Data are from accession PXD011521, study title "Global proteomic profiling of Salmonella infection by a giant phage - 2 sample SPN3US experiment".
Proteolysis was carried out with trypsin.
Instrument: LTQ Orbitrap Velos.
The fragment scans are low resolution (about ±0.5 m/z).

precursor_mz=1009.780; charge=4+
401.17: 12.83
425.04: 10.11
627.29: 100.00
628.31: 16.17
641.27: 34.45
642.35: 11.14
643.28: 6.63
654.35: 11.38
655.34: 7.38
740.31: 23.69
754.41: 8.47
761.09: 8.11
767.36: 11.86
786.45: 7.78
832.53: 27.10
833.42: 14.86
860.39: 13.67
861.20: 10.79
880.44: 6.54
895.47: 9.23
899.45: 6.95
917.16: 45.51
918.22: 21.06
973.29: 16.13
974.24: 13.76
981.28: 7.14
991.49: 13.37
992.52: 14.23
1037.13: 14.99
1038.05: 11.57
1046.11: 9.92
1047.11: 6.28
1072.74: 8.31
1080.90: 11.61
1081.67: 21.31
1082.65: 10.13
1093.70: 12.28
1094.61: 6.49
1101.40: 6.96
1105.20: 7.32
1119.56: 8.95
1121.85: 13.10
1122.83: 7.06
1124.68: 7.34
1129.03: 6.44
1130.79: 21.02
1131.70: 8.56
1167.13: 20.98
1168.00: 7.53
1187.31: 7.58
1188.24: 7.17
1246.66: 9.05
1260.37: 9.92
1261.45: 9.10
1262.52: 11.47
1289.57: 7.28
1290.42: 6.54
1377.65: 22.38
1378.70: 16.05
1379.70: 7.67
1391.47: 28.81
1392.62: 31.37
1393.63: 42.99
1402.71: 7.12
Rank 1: H[Oxidation]EAALGAGAAHSEALNFIVNTILAQKPELSAQLTAIGHR
Probability correct: 45%
Also possible: HEAALGAGAAH[Oxidation]SEALNFIVNTILAQKPELSAQLTAIGHR (25%); something unlisted (30%)
Measured neutral mass: 4035.091 Da
Assignments under the best match:
401.17: 12.83 (?)
425.04: 10.11 (b4+)
627.29: 100.00 (?)
628.31: 16.17 (?)
641.27: 34.45 (?)
642.35: 11.14 (?)
643.28: 6.63 (?)
654.35: 11.38 (y6+)
655.34: 7.38 (?)
740.31: 23.69 (?)
754.41: 8.47 (y21+++)
761.09: 8.11 (y14++)
767.36: 11.86 (y7+)
786.45: 7.78 (?)
832.53: 27.10 (b17++)
833.42: 14.86 (?)
860.39: 13.67 (?)
861.20: 10.79 (?)
880.44: 6.54 (?)
895.47: 9.23 (y8+)
899.45: 6.95 (?)
917.16: 45.51 (y17++)
918.22: 21.06 (?)
973.29: 16.13 (?)
974.24: 13.76 (?)
981.28: 7.14 (?)
991.49: 13.37 (?)
992.52: 14.23 (?)
1037.13: 14.99 (b21-H2O++)
1038.05: 11.57 (?)
1046.11: 9.92 (b21++)
1047.11: 6.28 (?)
1072.74: 8.31 (?)
1080.90: 11.61 (?)
1081.67: 21.31 (?)
1082.65: 10.13 (?)
1093.70: 12.28 (b22-H2O++)
1094.61: 6.49 (?)
1101.40: 6.96 (?)
1105.20: 7.32 (?)
1119.56: 8.95 (?)
1121.85: 13.10 (y21-H2O++)
1122.83: 7.06 (?)
1124.68: 7.34 (?)
1129.03: 6.44 (?)
1130.79: 21.02 (y21++)
1131.70: 8.56 (?)
1167.13: 20.98 (y34+++)
1168.00: 7.53 (?)
1187.31: 7.58 (y22++)
1188.24: 7.17 (?)
1246.66: 9.05 (?)
1260.37: 9.92 (?)
1261.45: 9.10 (?)
1262.52: 11.47 (?)
1289.57: 7.28 (b14+)
1290.42: 6.54 (b14+ iso1)
1377.65: 22.38 (?)
1378.70: 16.05 (?)
1379.70: 7.67 (?)
1391.47: 28.81 (?)
1392.62: 31.37 (y13+)
1393.63: 42.99 (?)
1402.71: 7.12 (b15+)